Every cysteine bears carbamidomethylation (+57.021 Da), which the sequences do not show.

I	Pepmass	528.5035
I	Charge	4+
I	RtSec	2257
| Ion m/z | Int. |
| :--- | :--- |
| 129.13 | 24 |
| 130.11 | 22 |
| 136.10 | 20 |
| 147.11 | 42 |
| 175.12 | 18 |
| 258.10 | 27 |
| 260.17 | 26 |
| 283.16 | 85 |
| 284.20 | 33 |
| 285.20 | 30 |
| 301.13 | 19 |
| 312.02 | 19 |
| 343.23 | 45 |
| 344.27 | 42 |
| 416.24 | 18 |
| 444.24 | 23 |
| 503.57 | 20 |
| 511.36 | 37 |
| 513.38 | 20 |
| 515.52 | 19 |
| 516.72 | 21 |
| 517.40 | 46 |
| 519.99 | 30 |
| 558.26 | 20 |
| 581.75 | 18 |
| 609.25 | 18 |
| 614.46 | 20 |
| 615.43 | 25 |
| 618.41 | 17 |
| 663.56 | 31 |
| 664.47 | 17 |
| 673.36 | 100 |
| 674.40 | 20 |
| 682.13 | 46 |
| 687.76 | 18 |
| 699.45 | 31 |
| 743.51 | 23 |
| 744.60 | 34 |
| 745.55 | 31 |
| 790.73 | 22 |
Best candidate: TREGNDLYHEM[Oxidation]MTTGVIK, 85%; else TREGNDLYHEMM[Oxidation]TTGVIK, 15%
Mods: oxidation on M11; Monoisotopic mass: 2109.9823 Da; Error: +1.2 ppm; Protein: ATP synthase subunit beta (ATPB, A0A125YYY5); Order taken from the database: T1-R2, E3-G4, E10-M11, G15-V16
Peak identities (best match): {"y1-H2O": 129.13, "immonium Y": 136.10, "y1": 147.11, "b2": 258.10, "y2": 260.17, "y4": 416.24, "b4": 444.24, "y9^2": 513.38, "y5": 517.40, "b5": 558.26, "y10^2": 581.75, "y6": 618.41, "y11^2": 663.56, "b6": 673.36, "b6+i": 674.40, "b11^2": 682.13}

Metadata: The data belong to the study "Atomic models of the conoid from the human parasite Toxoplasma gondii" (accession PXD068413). Sample origin: Toxoplasma gondii. The peptides come from proteins digested with trypsin. Spectra were acquired on Orbitrap Eclipse. Expect fragment mass errors of up to 0.5 m/z.